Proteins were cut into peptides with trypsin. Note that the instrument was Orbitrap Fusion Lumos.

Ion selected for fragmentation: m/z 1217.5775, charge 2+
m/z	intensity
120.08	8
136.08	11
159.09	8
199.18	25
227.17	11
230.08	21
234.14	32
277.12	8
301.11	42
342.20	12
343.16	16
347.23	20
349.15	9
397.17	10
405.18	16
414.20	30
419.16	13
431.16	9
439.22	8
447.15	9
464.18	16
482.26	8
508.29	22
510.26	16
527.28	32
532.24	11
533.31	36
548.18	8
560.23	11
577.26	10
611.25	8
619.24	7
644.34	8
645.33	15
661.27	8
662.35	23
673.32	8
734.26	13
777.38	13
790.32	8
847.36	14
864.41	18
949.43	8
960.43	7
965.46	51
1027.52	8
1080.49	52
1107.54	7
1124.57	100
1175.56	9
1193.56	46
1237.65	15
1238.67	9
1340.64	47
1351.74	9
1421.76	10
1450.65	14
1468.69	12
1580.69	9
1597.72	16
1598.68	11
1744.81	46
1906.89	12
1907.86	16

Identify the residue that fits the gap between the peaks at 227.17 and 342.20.
Measured gap 115.03 versus residue mass 115.03: a match to aspartate (D).

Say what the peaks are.
y2	234.14
y3	347.23
y4	533.31
y5	662.35
y6	777.38
y7	864.41
y8	965.46
y9	1080.49
y10	1193.56
y11	1340.64
y12	1468.69
y14	1744.81
y15	1907.86
b2	227.17
b3	342.20
b5	527.28
y5-H2O	644.34
y5-NH3	645.33
y10-H2O	1175.56
b4-NH3	439.22
b5-NH3	510.26
b6-NH3	673.32
b8-NH3	949.43
a2	199.18
internal DN	230.08
internal FE	277.12
internal DNA	301.11
internal IDN	343.16
internal NAY	349.15
internal FEQ	405.18
internal IDNA	414.20
internal DEW	431.16
internal DNAY	464.18
F immonium	120.08
Y immonium	136.08
W immonium	159.09

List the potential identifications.
IIDNAYFEQFLDTSDEWISK (prob. 99%)
Likely also present: TLQAGESVSYGATYTATDPTTIALLPIGYADGYLR/3 at m/z 1217.28, with y4 508.29, y9 1027.52, y10 1124.57, y11 1237.65